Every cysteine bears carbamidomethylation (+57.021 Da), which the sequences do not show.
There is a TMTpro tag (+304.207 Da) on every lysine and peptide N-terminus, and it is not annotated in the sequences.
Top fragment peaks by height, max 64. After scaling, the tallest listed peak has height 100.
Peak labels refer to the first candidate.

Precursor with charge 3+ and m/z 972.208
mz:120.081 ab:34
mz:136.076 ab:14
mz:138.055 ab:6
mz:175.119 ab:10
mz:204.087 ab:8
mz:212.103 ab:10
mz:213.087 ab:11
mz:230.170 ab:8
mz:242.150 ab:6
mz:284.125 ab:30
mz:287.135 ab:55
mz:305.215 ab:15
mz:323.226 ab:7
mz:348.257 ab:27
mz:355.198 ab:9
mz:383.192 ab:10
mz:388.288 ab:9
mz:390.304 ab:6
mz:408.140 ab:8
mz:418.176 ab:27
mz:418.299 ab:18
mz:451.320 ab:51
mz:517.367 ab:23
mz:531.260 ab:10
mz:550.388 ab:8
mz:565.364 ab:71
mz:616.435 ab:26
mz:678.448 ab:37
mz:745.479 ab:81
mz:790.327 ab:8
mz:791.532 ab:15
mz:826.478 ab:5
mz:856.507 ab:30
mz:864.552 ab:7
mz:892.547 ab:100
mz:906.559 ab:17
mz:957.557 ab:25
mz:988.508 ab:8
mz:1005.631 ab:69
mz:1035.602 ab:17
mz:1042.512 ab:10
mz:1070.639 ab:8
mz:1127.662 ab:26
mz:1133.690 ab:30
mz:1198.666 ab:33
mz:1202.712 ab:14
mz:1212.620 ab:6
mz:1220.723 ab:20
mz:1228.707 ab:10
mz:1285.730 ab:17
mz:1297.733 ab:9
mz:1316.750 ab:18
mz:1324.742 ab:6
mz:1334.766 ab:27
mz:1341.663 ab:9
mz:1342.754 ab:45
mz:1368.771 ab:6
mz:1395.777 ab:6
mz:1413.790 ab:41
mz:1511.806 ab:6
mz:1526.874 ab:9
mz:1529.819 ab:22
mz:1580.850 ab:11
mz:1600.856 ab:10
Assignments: 120.081: imm. F | 136.076: imm. Y | 212.103: NP internal | 213.087: PD internal | 242.150: LQ internal | 284.125: PDA internal | 305.215: cleaved tag | 383.192: PDAV internal | 390.304: a1 | 408.140: YED internal | 418.299: b1 | 451.320: y1 | 517.367: b2 | 565.364: y2 | 616.435: b3 | 678.448: y3 | 745.479: b4 | 791.532: y4 | 864.552: a5 | 892.547: b5 | 906.559: y5 | 1005.631: b6 | 1035.602: y6 | 1133.690: b7 | 1198.666: y7 | 1202.712: b8-H2O | 1220.723: b8 | 1297.733: y8 | 1316.750: b9-H2O | 1334.766: b9 | 1368.771: y9 | 1529.819: b11-NH3 | 1580.850: y11 | 1600.856: b12-NH3
Peptide call: IVVEFLQSNPDAVYEDLINK - 0.99
Modifications: only the fixed ones; Monoisotopic mass: 2913.5985 Da; Matched intensity: 66%; Bonds covered: 18 of 19; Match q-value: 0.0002; Protein match: DNA (cytosine-5)-methyltransferase 1 (Dnmt1, Q9Z330)

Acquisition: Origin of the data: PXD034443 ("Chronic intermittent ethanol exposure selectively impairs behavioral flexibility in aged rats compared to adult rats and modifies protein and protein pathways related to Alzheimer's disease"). Sampled organism(s): Rattus norvegicus. Sample conditions: material: hippocampus; time: aged (70 weeks old at start); tmt mix: ethanol gavage and water gavage rats; fraction: 7. Peptides were generated by digestion with trypsin. Instrument = Q Exactive HF.